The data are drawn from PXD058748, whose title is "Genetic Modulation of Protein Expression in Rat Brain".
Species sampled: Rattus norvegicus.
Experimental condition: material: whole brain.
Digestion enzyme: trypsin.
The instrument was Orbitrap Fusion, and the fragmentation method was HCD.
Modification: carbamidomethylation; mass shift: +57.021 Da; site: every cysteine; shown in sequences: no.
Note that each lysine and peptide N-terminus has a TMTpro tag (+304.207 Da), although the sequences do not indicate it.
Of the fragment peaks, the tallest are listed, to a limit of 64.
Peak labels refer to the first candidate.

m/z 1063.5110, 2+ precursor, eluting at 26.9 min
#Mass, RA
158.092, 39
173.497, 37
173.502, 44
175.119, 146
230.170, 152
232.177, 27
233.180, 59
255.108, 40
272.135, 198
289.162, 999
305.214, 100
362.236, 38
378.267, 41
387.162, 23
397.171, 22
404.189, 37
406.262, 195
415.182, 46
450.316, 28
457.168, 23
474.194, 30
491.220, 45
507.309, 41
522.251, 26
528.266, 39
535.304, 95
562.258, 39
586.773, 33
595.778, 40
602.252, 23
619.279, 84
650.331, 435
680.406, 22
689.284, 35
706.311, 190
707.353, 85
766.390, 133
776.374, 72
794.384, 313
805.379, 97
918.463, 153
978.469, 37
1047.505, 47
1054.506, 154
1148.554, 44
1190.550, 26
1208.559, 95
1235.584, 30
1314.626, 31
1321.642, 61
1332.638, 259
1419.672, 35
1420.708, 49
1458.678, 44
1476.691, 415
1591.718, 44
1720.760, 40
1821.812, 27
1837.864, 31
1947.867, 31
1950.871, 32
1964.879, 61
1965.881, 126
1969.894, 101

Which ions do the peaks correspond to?
y1 +R at 175.119; y2 +N at 289.162; y3 +D at 404.189; y4 +S at 491.220; y5 +A at 562.258; y6 +G at 619.279; y7 +S at 706.311; y8 +V at 805.379; y9 +L at 918.463; y10 +E at 1047.505; y11 +T at 1148.554; y12 +S at 1235.584; y13 +P at 1332.638; y14 +S at 1419.672; y15 +G at 1476.691; y16 +D at 1591.718; y17 +E at 1720.760; b1 +T at 406.262; b2 +E at 535.304; b3 +D at 650.331; b4 +G at 707.353; b5 +S at 794.384; b7 +PS at 978.469; b9 +TE at 1208.559; b10 +L at 1321.642; b11 +V at 1420.708; b16 at 1837.864; y1-NH3 at 158.092; y2-NH3 at 272.135; y3-NH3 at 387.162; y4-NH3 at 474.194; y6-NH3 at 602.252; y7-NH3 at 689.284; y13-H2O at 1314.626; y15-H2O at 1458.678; b5-H2O at 776.374; b9-H2O at 1190.550; a1 at 378.267; a2 at 507.309; a5 at 766.390; parent-H2O++ at 1054.506; int. PSTE at 415.182; int. PSTEL at 528.266; cleaved tag at 305.214

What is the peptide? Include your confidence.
{"TEDGSPSTELVSGASDNR": "very strong"}

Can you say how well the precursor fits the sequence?
Referenced to the computed m/z of 1063.5121, the error is -1.0 ppm.